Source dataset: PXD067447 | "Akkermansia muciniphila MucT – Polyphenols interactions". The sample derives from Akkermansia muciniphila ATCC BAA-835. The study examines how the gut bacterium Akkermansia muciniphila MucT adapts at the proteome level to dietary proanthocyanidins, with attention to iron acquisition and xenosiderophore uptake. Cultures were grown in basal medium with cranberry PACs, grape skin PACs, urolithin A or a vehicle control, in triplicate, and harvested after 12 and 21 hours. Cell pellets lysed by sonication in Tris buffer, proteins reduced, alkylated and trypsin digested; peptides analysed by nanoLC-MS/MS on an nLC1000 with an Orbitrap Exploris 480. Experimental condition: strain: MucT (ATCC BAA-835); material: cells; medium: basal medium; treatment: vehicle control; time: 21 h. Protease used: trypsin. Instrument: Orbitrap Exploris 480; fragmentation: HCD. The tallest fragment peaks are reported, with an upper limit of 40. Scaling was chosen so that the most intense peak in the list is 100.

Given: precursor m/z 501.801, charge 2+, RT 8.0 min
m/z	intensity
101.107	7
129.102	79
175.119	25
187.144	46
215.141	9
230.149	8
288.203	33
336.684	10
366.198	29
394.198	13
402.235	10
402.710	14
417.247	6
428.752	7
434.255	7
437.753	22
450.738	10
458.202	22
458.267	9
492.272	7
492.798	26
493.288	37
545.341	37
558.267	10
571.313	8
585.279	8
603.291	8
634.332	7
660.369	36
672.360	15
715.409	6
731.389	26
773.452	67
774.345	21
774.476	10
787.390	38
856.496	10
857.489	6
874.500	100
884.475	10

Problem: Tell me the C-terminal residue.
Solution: R (arginine).

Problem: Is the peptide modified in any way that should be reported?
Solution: None to report.

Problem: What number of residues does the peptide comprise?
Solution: 8 residues long.

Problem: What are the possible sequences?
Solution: KTLDKEIR, 0.99

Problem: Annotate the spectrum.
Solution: 175.12 [y1], 288.20 [y2], 417.25 [y3], 545.34 [y4], 660.37 [y5], 773.45 [y6], 874.50 [y7], 437.75 [y7^2], 230.15 [b2], 458.27 [b4], 715.41 [b6], 856.50 [y7-H2O], 428.75 [y7-H2O^2], 101.11 [a1], 492.80 [precursor-H2O^2], 493.29 [precursor-NH3^2]
Probable second peptide in the scan: TLDTHMKR/2 at m/z 501.26, with 215.14 [b2], 434.26 [y3], 571.31 [y4], 672.36 [y5], 787.39 [y6]